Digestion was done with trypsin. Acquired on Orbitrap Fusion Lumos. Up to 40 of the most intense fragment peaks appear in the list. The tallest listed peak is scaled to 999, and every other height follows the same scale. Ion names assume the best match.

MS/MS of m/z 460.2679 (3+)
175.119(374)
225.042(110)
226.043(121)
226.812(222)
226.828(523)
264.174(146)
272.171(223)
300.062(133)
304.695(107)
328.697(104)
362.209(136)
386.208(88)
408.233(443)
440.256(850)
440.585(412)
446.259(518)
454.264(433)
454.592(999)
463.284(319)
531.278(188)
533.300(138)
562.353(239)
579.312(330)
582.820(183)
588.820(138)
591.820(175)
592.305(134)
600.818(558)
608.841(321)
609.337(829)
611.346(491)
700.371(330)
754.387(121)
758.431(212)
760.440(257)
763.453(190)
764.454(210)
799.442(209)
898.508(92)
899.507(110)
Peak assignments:
| m/z | ion |
|---|---|
| 454.592 | p-NH3+++ |
| 454.264 | p-H2O+++ |
| 175.119 | y(1) |
| 272.171 | y(2) |
| 264.174 | y(4)++ |
| 362.209 | b(3)++ |
| 754.387 | y(6)-NH3 |
| 304.695 | b(2)++ |
| 328.697 | y(5)++ |
| 386.208 | y(6)++ |
Rank 1: (+304.21)-FRDEVRPR [98%]
Mods: a TMTpro tag on the N-terminus; Theoretical neutral mass: 1377.7802 Da; Precursor error: +1.2 ppm; Explained intensity: 23%; Bond coverage: 5 of 7; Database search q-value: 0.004; Observed mass: 1377.782 Da; Residues the ladder does not order: F1-R2, V5-R6